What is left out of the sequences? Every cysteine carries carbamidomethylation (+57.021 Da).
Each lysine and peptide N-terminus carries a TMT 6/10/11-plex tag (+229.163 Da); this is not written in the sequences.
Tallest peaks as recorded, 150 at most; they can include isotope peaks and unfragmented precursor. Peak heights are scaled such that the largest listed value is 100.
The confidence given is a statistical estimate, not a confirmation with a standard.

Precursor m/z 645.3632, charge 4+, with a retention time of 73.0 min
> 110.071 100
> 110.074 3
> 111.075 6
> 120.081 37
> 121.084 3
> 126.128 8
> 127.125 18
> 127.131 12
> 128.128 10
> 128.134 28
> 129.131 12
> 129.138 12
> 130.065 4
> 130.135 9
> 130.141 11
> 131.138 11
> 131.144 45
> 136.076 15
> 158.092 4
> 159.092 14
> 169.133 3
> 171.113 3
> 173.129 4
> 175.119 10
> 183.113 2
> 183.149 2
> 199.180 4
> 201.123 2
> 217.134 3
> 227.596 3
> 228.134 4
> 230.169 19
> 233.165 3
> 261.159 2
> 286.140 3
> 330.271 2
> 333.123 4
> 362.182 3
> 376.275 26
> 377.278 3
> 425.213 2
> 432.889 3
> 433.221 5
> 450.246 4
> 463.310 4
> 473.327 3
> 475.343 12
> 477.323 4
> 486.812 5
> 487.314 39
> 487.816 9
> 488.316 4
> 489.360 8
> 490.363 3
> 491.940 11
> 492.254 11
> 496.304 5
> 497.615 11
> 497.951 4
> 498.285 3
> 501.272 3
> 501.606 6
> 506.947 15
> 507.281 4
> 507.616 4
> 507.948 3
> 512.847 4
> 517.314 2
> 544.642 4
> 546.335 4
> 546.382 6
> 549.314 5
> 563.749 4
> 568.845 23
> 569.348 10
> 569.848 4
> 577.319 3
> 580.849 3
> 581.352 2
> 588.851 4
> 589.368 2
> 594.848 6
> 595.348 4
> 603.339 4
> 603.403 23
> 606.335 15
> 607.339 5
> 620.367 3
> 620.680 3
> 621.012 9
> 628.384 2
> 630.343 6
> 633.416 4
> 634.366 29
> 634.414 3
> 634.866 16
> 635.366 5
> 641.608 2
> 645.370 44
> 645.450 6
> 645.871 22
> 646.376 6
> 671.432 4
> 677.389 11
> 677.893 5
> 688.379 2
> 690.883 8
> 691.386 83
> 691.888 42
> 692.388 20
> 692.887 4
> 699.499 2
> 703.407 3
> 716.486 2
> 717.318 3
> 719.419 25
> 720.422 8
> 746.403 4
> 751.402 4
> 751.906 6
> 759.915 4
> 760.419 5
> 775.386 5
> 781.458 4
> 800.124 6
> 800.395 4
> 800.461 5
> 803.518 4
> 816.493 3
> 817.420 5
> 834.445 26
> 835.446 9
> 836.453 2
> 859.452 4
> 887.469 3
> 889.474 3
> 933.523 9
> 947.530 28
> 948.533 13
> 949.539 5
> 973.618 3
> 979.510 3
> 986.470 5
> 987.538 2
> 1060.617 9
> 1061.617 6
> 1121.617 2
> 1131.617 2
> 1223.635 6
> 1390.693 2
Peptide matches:
- TKVADYMNHLIDIGVAGFR (firm)
Mods: only the fixed ones; Formula: C111[13C]8H190N28[15N]2O31S; Theoretical neutral mass: 2577.4143 Da; Mass error: +3.6 ppm; Intensity explained: 65%; Bond coverage: 12 of 18; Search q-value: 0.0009; Neutral mass: 2577.424 Da; Order not shown by the fragments: T1-D5, A16-F18
Peaks accounted for: 110.071 (H immonium); 111.075 (H immonium M+1); 120.081 (F immonium); 121.084 (F immonium M+1); 126.128 (reporter); 127.125 (reporter); 127.131 (reporter); 128.128 (reporter); 128.134 (reporter); 129.131 (reporter); 129.138 (reporter); 130.135 (reporter); 130.141 (reporter); 131.138 (reporter); 131.144 (reporter); 136.076 (Y immonium); 158.092 (y1-NH3+); 171.113 (int(VA)); 175.119 (y1+); 228.134 (int(GVA)); 286.140 (int(VAD)); 362.182 (y3-NH3+); 433.221 (y4-NH3+); 450.246 (y4+); 487.314 (b5++); 487.816 (b5++ M+1); 488.316 (b5++ M+2); 506.947 (b9+++); 507.281 (b9+++ M+1); 507.616 (b9+++ M+2); 507.948 (b9+++ M+3); 544.642 (b10+++); 549.314 (y5+); 568.845 (b6++); 569.348 (b6++ M+1); 569.848 (b6++ M+2); 606.335 (y6+); 607.339 (y6+ M+1); 620.680 (b12+++); 634.366 (b7++); 634.866 (b7++ M+1); 635.366 (b7++ M+2); 677.389 (b14+++); 691.386 (b8++); 691.888 (b8++ M+1); 692.388 (b8++ M+2); 692.887 (b8++ M+3); 719.419 (y7+); 720.422 (y7+ M+1); 751.402 (b9-NH3++); 751.906 (b9-NH3++ M+1); 759.915 (b9++); 760.419 (b9++ M+1); 817.420 (y8-NH3+); 834.445 (y8+); 835.446 (y8+ M+1); 836.453 (y8+ M+2); 947.530 (y9+); 948.533 (y9+ M+1); 949.539 (y9+ M+2); 973.618 (b5+); 1060.617 (y10+); 1061.617 (y10+ M+1)

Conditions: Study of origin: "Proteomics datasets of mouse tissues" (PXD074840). The sample was sourced from Mus musculus. The sample: strain: C57BL/6N; sex: male and female mixed in TMT set. The enzyme used for digestion was trypsin. MS instrument: Orbitrap Exploris 240 | fragmentation: HCD.